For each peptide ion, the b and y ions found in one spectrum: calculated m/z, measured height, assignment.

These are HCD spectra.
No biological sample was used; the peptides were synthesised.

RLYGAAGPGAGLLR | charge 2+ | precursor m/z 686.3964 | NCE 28
(175.1190,1000) y1
(270.1924,90) b2
(288.2030,90) y2
(422.2272,60) b9^2
(457.7458,130) b10^2
(486.2565,220) b11^2
(561.3143,80) b5
(599.3406,80) b13^2
(632.3515,160) b6
(683.4199,120) y7
(689.3729,200) b7
(740.4413,160) y8
(811.4785,100) y9
(843.4471,70) b9
(914.4843,130) b10
(939.5370,120) y11
(971.5057,300) b11
(1084.5898,270) b12
(1102.6003,210) y12
(1197.6738,540) b13
(1215.6844,380) y13

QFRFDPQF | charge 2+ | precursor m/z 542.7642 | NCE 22
(166.0863,260) y1
(276.1343,20) b2
(294.1448,30) y2
(347.6690,20) b5^2
(391.1976,220) y3
(396.1954,90) b6^2
(432.2354,40) b3
(460.2247,130) b7^2
(506.2245,40) y4
(579.3038,150) b4
(694.3307,1000) b5
(791.3835,100) b6
(919.4421,350) b7

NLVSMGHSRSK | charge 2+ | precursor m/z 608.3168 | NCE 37
(147.1128,240) y1
(228.1343,660) b2
(234.1448,50) y2
(327.2027,260) b3
(336.1828,70) y6^2
(401.7031,70) y7^2
(414.2347,60) b4
(445.2191,130) y8^2
(477.2780,90) y4
(494.7533,70) y9^2
(551.2953,100) y10^2
(614.3369,90) y5
(671.3583,340) y6
(802.3988,210) y7
(889.4308,1000) y8
(988.4993,540) y9

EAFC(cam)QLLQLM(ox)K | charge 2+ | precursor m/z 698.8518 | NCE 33
(147.1128,1000) y1
(201.0870,540) b2
(294.1482,570) y2
(348.1554,260) b3
(407.2323,600) y3
(525.2777,360) y8^2
(535.2908,510) y4
(648.3749,610) y5
(761.4590,480) y6
(889.5176,370) y7
(1049.5482,400) y8

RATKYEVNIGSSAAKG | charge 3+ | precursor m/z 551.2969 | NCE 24
(204.1343,283) y2
(275.1714,81) y3
(310.6794,40) b5^2
(345.6927,20) y8^2
(346.2085,40) y4
(375.2007,141) b6^2
(424.7349,444) b7^2
(433.2405,51) y5
(452.2484,30) y10^2
(457.2881,71) b4
(481.7563,202) b8^2
(520.2725,162) y6
(538.2984,565) b9^2
(566.8091,51) b10^2
(577.2940,1000) y7
(610.3251,30) b11^2
(620.3515,61) b5
(653.8411,101) b12^2
(689.3597,293) b13^2
(690.3781,293) y8
(724.8782,808) b14^2
(749.3940,91) b6
(804.4210,354) y9
(848.4625,61) b7
(903.4894,61) y10
(962.5054,40) b8

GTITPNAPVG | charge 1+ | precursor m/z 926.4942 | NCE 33
(159.0764,20) b2
(175.1077,20) y2
(272.1605,1000) y3
(343.1976,420) y4
(373.2082,250) b4
(457.2405,30) y5
(554.2933,890) y6
(584.3038,40) b6
(655.3409,380) y7

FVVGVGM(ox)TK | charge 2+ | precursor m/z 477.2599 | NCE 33
(147.1128,149) y1
(247.1441,713) b2
(248.1605,138) y2
(346.2125,21) b3
(354.1915,32) y7^2
(395.1959,74) y3
(403.2340,43) b4
(452.2173,383) y4
(551.2858,170) y5
(608.3073,862) y6
(707.3756,1000) y7
(806.4440,64) y8

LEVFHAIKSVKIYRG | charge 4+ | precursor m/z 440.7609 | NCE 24
(243.1339,170) b2
(313.6685,20) b5^2
(318.6950,20) y5^2
(342.2024,10) b3
(378.9046,10) y10^3
(395.2037,30) y3
(411.7452,20) y7^2
(424.5909,150) y11^3
(473.6137,200) y12^3
(475.7927,20) y8^2
(506.6365,1000) y13^3
(508.2878,70) y4
(532.3348,50) y9^2
(549.6508,900) y14^3
(567.8533,120) y10^2
(636.3828,140) y5
(709.9170,50) y12^2

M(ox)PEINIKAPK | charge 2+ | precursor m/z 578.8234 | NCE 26
(147.1128,250) y1
(244.1656,1000) y2
(245.0954,250) b2
(315.2027,500) y3
(374.1380,250) b3
(505.3057,375) y9^2
(670.4246,375) y6
(714.3491,250) b6
(783.5087,375) y7
(912.5513,250) y8
(913.4811,375) b8
(1009.6041,125) y9

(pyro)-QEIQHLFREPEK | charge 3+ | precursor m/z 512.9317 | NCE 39
(147.1128,860) y1
(241.0819,400) b2
(276.1554,120) y2
(329.6796,40) y5^2
(354.1660,260) b3
(373.2082,580) y3
(403.2138,200) y6^2
(459.7558,280) y7^2
(482.2245,40) b4
(502.2508,50) y4
(518.2722,360) b8^2
(528.2853,930) y8^2
(582.7935,450) b9^2
(619.2834,410) b5
(631.3198,630) b10^2
(648.8566,60) y10^2
(658.3519,250) y5
(695.8411,120) b11^2
(732.3675,160) b6
(805.4203,1000) y6
(879.4359,60) b7
(918.5043,1000) y7
(1035.5370,50) b8
(1055.5632,150) y8
(1164.5796,50) b9

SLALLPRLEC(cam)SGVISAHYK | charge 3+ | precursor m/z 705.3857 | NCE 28
(201.1234,330) b2
(272.1605,330) b3
(310.1761,30) y2
(359.6978,20) y6^2
(385.2445,180) b4
(437.7427,10) y8^2
(447.2350,30) y3
(498.3286,50) b5
(518.2722,20) y4
(577.3235,10) b10^2
(605.3042,80) y5
(649.3503,20) b12^2
(718.3882,120) y6
(760.3879,20) y13^2
(808.9143,960) y14^2
(817.4567,20) y7
(865.4564,480) y15^2
(874.4781,30) y8
(921.9984,450) y16^2
(957.5169,1000) y17^2
(961.5101,30) y9
(993.6091,10) b9
(1121.5408,20) y10
(1297.6932,20) b12
(1396.7617,20) b13